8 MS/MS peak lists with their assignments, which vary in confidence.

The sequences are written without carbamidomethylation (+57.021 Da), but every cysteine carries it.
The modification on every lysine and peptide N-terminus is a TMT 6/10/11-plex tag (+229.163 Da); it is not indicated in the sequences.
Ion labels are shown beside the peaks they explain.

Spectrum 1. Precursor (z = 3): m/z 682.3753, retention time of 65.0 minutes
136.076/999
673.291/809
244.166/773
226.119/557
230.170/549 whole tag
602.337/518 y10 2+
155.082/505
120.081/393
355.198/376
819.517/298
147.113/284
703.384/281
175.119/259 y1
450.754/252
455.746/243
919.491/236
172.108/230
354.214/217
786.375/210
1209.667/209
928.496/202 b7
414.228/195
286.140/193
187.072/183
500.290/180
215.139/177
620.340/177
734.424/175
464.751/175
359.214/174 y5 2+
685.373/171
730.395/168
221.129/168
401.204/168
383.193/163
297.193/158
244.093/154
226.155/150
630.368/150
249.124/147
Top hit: SADQPLSTLANTRERR picked at isotope +1, probability 0.60

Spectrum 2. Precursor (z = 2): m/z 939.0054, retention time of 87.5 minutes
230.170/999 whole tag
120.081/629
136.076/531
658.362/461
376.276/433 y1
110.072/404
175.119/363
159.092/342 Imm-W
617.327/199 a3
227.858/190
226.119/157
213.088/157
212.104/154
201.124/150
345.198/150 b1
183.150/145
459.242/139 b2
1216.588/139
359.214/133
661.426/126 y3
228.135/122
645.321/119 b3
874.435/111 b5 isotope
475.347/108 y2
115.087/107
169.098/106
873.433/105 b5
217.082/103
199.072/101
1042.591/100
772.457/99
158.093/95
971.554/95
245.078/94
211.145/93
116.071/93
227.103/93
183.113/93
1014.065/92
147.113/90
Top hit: DNWLDNIDWVK picked at isotope +1, probability 0.99
Intensity explained: 35%

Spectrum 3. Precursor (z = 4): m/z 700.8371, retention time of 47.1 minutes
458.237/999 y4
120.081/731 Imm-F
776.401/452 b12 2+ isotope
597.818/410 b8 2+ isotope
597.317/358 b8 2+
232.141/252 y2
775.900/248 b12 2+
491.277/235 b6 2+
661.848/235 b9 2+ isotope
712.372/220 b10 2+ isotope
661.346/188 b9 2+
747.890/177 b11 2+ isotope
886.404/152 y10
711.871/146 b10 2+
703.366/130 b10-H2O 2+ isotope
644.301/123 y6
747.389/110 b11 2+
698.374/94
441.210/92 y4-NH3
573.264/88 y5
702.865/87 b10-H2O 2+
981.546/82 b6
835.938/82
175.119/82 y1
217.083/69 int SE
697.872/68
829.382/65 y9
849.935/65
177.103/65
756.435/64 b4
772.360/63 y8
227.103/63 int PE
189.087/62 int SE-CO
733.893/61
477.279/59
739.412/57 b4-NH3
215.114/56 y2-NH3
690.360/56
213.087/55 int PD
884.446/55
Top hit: NRQQPQPDQTAGFSEGGGAADPEGR picked at isotope +1, probability 0.99
Intensity explained: 91%

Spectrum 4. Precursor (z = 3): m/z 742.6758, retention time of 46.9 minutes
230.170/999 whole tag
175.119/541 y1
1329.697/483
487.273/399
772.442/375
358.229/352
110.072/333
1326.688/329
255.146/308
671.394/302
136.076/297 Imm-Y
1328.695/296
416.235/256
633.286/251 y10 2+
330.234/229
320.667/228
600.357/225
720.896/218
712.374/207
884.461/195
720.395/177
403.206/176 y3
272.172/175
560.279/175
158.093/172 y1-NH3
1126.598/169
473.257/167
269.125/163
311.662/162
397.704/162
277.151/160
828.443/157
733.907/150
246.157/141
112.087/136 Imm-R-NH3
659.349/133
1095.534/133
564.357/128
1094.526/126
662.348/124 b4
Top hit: FNNGPSN[Deamidated]GYENRQDNNR, probability 0.70

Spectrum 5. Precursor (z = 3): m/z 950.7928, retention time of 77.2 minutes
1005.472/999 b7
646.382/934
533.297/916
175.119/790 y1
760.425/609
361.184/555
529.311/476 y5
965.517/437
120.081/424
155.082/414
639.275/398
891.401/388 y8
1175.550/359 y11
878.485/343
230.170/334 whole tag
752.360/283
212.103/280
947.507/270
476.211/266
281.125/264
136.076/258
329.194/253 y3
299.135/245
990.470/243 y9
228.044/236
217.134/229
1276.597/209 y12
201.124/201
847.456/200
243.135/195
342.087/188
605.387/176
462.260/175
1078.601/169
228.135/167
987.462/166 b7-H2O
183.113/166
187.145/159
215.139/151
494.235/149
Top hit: M[Oxidation]T[Dehydrated]AINSCIEVDLTGQVCSDSIGPR, probability 0.20; or M[Oxidation]TAINS[Dehydrated]CIEVDLTGQVCSDSIGPR, probability 0.15
Localization is not certain.

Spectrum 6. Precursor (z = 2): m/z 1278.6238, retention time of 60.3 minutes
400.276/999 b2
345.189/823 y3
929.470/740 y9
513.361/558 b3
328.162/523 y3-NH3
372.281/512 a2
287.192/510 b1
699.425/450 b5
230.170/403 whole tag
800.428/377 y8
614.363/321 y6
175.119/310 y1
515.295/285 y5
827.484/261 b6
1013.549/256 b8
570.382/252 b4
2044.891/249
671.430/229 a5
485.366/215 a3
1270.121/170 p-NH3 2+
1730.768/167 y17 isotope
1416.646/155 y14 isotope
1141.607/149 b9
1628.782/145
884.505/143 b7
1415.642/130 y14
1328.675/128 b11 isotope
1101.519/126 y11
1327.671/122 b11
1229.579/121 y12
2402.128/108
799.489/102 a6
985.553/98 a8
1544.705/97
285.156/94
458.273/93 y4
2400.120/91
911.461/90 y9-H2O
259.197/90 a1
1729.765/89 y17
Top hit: GLIGEQGEQGEQGDEGEVGIP[Oxidation]GR, probability 0.75

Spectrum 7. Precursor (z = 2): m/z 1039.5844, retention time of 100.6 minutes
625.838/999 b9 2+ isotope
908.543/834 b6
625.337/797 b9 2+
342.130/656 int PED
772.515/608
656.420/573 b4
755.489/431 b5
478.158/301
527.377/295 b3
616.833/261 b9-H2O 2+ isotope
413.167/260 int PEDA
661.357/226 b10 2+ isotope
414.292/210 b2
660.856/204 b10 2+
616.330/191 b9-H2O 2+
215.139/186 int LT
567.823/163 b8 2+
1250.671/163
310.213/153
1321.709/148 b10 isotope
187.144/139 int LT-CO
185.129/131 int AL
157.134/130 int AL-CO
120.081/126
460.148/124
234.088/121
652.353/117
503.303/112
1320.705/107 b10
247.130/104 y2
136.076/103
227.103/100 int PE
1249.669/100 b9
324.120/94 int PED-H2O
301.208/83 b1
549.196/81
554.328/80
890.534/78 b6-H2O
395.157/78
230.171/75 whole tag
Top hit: ALLEVH[Oxidation]PEDALLTIALD, probability 0.75

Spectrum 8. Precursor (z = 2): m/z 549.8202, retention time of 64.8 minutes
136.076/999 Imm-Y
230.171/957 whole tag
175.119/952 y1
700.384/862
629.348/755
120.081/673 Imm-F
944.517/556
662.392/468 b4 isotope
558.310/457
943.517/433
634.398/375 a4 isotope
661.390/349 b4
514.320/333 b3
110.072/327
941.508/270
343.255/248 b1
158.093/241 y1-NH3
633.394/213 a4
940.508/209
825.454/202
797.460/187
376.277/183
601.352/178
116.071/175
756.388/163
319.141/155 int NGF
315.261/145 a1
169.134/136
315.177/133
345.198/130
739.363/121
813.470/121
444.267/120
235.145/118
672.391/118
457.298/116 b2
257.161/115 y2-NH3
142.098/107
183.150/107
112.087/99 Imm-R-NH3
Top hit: LNGFYVR picked at isotope +1, probability 0.95
Intensity explained: 51%

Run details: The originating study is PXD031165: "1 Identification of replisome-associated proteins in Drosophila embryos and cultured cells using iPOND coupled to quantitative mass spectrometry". The sample was taken from Drosophila melanogaster. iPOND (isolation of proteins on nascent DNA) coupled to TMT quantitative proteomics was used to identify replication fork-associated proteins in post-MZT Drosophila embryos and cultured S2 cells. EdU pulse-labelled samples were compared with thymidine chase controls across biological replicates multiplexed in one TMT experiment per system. Enzyme used for proteolysis: trypsin. The spectra were recorded with HCD fragmentation.